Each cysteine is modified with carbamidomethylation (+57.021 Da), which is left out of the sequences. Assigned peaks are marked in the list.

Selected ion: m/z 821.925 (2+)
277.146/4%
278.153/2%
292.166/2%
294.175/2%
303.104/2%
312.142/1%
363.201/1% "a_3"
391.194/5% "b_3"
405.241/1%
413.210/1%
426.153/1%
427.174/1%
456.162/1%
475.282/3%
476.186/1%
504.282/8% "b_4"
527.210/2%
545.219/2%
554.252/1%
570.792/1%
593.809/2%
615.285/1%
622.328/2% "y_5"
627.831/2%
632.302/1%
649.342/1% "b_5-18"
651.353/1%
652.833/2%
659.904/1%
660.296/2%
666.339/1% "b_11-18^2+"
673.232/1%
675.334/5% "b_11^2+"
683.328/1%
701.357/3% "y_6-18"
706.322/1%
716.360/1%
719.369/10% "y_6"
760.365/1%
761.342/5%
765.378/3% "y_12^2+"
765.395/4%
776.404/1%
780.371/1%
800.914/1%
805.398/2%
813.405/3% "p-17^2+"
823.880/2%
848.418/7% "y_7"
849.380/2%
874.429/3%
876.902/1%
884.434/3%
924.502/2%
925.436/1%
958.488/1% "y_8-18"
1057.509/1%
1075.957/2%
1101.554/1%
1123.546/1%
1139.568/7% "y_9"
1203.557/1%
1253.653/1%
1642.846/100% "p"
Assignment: IYNIYKEPQEAFK
Match confidence: 0.99
Other contenders: nothing close
Modifications: none | Protein's organism: Flavobacterium johnsoniae | Observed mass: 1641.835 Da | Stretches of unproven order: Y2-N3, Y5-K6, Q9-A11, F12-K13

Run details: The sample derives from Flavobacterium johnsoniae. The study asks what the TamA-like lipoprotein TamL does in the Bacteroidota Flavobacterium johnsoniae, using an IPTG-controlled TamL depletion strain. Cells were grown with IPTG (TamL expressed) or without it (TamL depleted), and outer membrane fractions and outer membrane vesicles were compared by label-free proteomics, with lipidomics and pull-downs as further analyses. Sample details: medium: CYE medium. The protein sample was treated with trypsin for digestion. Data were collected on timsTOF Pro.